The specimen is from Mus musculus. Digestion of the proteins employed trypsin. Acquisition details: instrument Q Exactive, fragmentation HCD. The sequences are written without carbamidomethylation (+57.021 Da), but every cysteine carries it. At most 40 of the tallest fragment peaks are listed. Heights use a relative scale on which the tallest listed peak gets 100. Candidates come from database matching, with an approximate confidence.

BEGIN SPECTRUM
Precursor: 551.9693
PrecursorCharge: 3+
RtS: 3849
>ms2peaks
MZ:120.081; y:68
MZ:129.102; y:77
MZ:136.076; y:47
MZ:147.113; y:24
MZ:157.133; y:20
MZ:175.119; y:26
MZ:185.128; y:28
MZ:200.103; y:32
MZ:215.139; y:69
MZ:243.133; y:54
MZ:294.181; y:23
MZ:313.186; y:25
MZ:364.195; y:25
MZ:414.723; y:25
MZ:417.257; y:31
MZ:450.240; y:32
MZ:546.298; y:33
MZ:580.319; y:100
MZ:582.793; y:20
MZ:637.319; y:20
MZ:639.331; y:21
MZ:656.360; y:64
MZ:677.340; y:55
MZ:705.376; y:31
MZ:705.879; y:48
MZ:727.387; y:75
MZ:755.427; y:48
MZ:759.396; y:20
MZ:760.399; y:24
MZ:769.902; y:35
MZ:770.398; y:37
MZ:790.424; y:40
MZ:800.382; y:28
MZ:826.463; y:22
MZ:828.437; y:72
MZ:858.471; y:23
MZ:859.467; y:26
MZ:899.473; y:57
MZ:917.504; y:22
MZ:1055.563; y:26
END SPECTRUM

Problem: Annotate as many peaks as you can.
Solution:
120.081: imm F
129.102: y1-H2O
136.076: imm Y
147.113: y1
215.139: int(EI-CO)
243.133: int(EI)
364.195: y5 2+
414.723: y6 2+
417.257: y3
450.240: y7 2+
546.298: precursor-NH3 3+
580.319: y4
639.331: b6-NH3
656.360: b6
727.387: y5
755.427: b7
826.463: b8
828.437: y6
899.473: y7
1055.563: y9

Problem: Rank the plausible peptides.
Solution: KEEIVGVATFYNRK
Certainty: very strong, 99%
Competing matches: none in contention
Likely interfering peptide: GAALITAVACR, 2+, precursor 551.81. Ions: y1 175.119, b3 200.103, b4 313.186, y6 677.340, y7 790.424